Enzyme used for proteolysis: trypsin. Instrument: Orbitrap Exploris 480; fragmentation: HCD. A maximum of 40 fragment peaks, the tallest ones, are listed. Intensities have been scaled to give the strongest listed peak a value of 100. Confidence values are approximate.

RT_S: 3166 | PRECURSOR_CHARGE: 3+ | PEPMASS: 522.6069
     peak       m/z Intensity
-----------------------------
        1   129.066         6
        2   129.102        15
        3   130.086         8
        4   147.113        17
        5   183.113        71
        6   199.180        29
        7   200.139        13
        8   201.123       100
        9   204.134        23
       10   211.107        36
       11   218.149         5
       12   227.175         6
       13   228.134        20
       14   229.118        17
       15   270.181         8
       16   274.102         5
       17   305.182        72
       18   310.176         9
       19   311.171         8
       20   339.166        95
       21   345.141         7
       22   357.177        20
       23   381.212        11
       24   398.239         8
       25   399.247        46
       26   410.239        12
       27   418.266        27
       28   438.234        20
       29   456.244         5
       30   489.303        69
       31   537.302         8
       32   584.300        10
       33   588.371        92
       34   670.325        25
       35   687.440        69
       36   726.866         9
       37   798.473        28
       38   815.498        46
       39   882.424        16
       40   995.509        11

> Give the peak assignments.
147.113 is y1 +K, 218.149 is y2 +A, 381.212 is y3 +Y, 882.424 is y7, 995.509 is y8 +I, 584.300 is y10²⁺ +TA, 670.325 is y12²⁺ +GD, 726.866 is y13²⁺ +L, 227.175 is b2 +LL, 129.102 is y1-H2O, 130.086 is y1-NH3, 200.139 is y2-H2O, 201.123 is y2-NH3, 199.180 is a2, 274.102 is internal GDT, 345.141 is internal GDTA

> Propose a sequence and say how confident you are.
LLGDTAINC[Carbamidomethyl]RAYAK
Est. probability: 99%
Alternative assignments: none

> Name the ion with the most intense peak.
The signal at m/z 201.123 corresponds to y2-NH3, namely the last 2 residues (AK), charge 1+ after loss of ammonia.